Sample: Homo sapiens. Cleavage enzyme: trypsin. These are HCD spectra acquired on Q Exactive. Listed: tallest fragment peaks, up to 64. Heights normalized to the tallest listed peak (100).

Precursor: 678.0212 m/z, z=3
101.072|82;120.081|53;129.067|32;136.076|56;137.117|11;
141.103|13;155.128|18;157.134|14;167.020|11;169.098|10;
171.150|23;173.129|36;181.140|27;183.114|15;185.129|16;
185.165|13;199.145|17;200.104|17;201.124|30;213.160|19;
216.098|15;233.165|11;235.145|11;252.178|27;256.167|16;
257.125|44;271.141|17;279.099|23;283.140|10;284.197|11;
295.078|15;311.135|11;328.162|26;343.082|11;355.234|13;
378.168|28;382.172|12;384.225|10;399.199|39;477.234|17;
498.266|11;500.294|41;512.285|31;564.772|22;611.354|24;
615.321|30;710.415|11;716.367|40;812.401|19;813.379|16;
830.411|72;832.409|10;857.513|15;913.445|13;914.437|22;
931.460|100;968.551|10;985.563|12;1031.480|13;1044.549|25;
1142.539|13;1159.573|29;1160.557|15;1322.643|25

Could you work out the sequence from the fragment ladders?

The uncharged mass of the precursor at m/z 678.0212 (3+) is 2031.042 Da.

The y ladder begins at 19.018 (water plus a proton) and is read from the C-terminus:
y1 181.140: +162.122 = R(+6.02)
y2 252.178: +71.038 = A
y4 500.294: +248.116 = possibly F + T
y5 615.321: +115.027 = D
y6 716.367: +101.046 = T
y7 830.411: +114.044 = N
y8 931.460: +101.049 = T
y9 1044.549: +113.089 = L/I
y10 1159.573: +115.024 = D
y11 1322.643: +163.070 = Y
What is left from the last y ion to MH+: 709.41 = a gap that this step does not resolve

With a proton (1.007) as the starting point, the b ladder from the N-terminus reads:
b 129.067: +128.060 = possibly Q, or A + G
b 257.125: +128.058 = Q
b 328.162: +71.037 = A
b 399.199: +71.037 = A
b 512.285: +113.086 = L/I
b 611.354: +99.069 = V
b 710.415: +99.061 = V

So far the sequence reads [128.060]QAALVVYDLTNTD[248.116]AR(+6.02), with masses in place of the unread parts. L = Leu or Ile.

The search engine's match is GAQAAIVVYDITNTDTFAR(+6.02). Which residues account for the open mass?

128.060: GA, 128.059 by calculation
248.116: TF, 248.116 by calculation
Calculated mass 2031.037 Da; observed 2031.042 Da.

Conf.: 99%
Fragment ions: 101.072 = a2, 120.081 = F immonium, 129.067 = b2, 136.076 = Y immonium, 157.134 = internal-AI-CO, 171.150 = internal-VV-CO, 181.140 = y1, 185.129 = internal-AI, 185.165 = internal-IV-CO, 199.145 = internal-VV, 200.104 = internal-AQ, 213.160 = internal-IV, 216.098 = internal-TN, 252.178 = y2, 256.167 = internal-AAI, 257.125 = b3, 271.141 = internal-AQA, 279.099 = internal-YD, 284.197 = internal-AIV, 311.135 = b4-NH3, 328.162 = b4, 355.234 = internal-AAIV, 378.168 = internal-VYD, 382.172 = b5-NH3, 384.225 = internal-QAAI, 399.199 = b5, 477.234 = internal-VVYD, 500.294 = y4, 512.285 = b6, 611.354 = b7, 615.321 = y5, 710.415 = b8, 716.367 = y6, 812.401 = y7-H2O, 813.379 = y7-NH3, 830.411 = y7, 913.445 = y8-H2O, 914.437 = y8-NH3, 931.460 = y8, 1044.549 = y9, 1142.539 = y10-NH3, 1159.573 = y10, 1322.643 = y11